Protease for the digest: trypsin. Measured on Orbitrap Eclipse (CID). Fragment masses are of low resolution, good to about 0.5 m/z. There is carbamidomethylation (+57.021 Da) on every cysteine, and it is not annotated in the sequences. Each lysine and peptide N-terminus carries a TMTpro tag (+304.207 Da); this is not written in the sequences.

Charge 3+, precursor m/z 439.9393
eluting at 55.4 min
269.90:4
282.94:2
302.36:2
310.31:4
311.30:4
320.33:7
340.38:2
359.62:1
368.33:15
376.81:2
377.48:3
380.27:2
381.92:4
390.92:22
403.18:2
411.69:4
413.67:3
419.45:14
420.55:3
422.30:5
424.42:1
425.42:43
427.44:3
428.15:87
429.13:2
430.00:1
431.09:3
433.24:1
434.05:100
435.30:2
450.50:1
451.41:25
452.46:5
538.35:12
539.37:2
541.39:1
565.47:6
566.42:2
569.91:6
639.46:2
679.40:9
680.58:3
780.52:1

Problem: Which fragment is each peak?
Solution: 451.41 y1, 538.35 y2, 269.90 y2²⁺, 639.46 y3, 320.33 y3²⁺, 679.40 b4, 390.92 b5²⁺, 425.42 b6-H2O²⁺, 539.37 y2+i, 680.58 b4+i

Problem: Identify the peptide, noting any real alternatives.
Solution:
  FGLGTSK | 0.90

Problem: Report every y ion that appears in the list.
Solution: y1, y2 and y3.